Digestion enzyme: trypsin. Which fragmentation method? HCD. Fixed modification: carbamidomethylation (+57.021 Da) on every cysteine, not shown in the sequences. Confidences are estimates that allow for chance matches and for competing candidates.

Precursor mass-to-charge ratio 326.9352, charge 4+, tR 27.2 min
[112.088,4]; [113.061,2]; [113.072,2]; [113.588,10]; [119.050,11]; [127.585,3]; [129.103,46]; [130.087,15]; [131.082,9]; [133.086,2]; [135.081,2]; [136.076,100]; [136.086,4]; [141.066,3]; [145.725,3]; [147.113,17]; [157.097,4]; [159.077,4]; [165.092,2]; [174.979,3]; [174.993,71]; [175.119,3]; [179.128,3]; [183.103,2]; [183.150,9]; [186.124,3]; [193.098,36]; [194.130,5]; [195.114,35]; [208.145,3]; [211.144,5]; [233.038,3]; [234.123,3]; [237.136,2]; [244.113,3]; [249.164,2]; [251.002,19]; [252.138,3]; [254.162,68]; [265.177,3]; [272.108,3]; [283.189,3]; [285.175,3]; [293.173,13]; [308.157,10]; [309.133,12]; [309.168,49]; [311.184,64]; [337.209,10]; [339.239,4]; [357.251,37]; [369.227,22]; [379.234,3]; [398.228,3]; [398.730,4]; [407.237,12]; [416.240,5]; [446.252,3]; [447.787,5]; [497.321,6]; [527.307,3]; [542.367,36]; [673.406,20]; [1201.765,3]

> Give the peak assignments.
y(1): 147.113
y(3): 357.251
y(3)++: 179.128
y(5): 542.367
y(6): 673.406
y(6)++: 337.209
y(8)++: 416.240
b(2): 254.162
b(2)++: 127.585
b(3): 311.184
y(1)-H2O: 129.103
y(1)-NH3: 130.087
y(3)-H2O: 339.239
y(8)-H2O++: 407.237
b(2)-NH3: 237.136
b(3)-H2O: 293.173
a(3): 283.189
internal-GT-CO: 131.082
internal-GT-H2O: 141.066
internal-GT: 159.077
internal-PI-CO: 183.150
internal-GK: 186.124
internal-PI: 211.144
imm. R-NH3: 112.088
imm. Y: 136.076

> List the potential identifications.
RPGYGTMGKPIK (0.99)

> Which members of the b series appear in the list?
b2 and b3.

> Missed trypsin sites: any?
Count: 0.